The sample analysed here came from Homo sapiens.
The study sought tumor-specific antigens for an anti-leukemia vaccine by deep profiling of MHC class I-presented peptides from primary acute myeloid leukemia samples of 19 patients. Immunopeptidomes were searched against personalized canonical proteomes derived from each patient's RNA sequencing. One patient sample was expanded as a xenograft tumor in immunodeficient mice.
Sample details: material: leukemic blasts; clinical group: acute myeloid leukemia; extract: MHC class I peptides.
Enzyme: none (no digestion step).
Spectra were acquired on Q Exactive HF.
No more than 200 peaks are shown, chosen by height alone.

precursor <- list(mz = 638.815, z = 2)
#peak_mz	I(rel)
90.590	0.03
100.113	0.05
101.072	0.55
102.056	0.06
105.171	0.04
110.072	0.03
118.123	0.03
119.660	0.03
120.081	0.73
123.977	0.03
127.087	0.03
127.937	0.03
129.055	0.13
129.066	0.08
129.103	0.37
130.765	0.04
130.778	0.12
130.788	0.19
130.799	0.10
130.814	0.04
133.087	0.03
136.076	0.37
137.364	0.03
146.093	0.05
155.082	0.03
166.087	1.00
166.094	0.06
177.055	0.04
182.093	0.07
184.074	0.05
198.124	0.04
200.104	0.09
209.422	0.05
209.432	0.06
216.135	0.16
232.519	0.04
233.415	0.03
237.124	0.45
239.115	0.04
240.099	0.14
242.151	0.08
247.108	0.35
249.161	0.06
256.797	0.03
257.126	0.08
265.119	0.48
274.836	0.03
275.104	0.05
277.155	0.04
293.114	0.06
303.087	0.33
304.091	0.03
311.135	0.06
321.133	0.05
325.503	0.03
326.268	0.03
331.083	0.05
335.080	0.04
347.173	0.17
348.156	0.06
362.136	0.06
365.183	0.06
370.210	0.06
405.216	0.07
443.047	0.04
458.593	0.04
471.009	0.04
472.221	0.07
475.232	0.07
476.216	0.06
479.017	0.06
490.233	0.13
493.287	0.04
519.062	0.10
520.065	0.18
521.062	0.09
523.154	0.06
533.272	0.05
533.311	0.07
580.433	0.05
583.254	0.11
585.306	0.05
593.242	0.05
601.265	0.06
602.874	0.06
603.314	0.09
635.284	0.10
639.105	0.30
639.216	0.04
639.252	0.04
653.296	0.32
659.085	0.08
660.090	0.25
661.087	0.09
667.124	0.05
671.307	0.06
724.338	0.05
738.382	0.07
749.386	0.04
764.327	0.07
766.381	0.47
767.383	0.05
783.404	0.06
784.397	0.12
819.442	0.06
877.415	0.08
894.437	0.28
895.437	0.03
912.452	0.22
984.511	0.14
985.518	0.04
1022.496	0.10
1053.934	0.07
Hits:
#1 EYSKYLQQAF [almost certain]
Formula: C60H85N13O18
Share of listed intensity explained: 55%
Backbone bonds with an ion: 6 of 9
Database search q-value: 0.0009
Annotated peaks: 166.087 = y1; 237.124 = y2; 365.183 = y3; 984.511 = y8; 293.114 = b2; 671.307 = b5; 784.397 = b6; 912.452 = b7; 347.173 = y3-H2O; 348.156 = y3-NH3; 475.232 = y4-H2O; 476.216 = y4-NH3; 275.104 = b2-H2O; 362.136 = b3-H2O; 490.233 = b4-H2O; 653.296 = b5-H2O; 766.381 = b6-H2O; 894.437 = b7-H2O; 1022.496 = b8-H2O; 102.056 = a1; 265.119 = a2; 198.124 = int(SK-H2O); 200.104 = int(QA); 216.135 = int(SK); 242.151 = int(LQ); 249.161 = int(YL-CO); 257.126 = int(QQ); 277.155 = int(YL); 370.210 = int(LQQ); 405.216 = int(YLQ); 533.272 = int(YLQQ); 533.311 = int(KYLQ); 101.072 = immonium Q; 120.081 = immonium F; 136.076 = immonium Y; 767.383 = b6-H2O iso1; 895.437 = b7-H2O iso1; 985.518 = y8 iso1